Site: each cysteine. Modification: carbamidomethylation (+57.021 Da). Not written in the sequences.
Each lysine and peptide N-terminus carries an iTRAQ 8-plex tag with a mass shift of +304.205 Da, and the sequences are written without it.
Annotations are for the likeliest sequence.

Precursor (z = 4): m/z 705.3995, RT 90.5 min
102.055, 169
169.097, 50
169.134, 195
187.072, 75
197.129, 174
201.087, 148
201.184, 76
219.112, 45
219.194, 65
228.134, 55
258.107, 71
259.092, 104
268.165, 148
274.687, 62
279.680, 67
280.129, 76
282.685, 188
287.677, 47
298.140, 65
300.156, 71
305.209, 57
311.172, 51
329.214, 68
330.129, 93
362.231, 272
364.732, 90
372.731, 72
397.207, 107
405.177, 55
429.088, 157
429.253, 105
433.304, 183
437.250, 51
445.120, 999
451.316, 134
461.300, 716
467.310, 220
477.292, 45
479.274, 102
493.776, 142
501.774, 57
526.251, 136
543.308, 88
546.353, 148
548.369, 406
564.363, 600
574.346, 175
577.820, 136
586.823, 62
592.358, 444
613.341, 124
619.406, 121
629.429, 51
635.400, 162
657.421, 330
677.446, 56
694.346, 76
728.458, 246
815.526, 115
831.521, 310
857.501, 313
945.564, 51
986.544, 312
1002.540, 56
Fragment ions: y1 (451.316) | y2 (564.363) | y2^2 (282.685) | y3 (635.400) | y5 (831.521) | y6 (945.564) | b1 (362.231) | b2 (461.300) | b4 (657.421) | b5 (728.458) | b6 (857.501) | b7 (986.544) | y2-H2O (546.353) | a2 (433.304) | a4 (629.429) | int. AGE (258.107) | int. PVA (268.165) | int. VAE (300.156) | int. NPV (311.172) | int. AEE (330.129) | int. PVAE (397.207) | int. FAGE (405.177) | int. PVAEE (526.251) | imm(E) (102.055) | whole tag (305.209)
Putative peptide: GVPVAEEVSALFAGELNPVAP[Oxidation]K
Match confidence: 55%
Next best: GVPVAEEVSALFAGELNP[Oxidation]VAPK, probability 20%
Too few site-determining ions to place the modification firmly.
Measured neutral mass: 2817.569 Da

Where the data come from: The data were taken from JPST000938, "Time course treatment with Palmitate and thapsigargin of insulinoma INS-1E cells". The analysed material came from Rattus rattus. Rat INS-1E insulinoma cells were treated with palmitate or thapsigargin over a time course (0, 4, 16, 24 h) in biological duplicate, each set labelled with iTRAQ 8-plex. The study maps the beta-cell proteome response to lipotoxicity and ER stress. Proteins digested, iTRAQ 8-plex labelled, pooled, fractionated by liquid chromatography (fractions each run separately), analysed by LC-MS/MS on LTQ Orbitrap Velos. Sample details: material: INS-1E insulinoma cells; strain: INS-1E. The protease here was trypsin. Measured on LTQ Orbitrap Velos (HCD).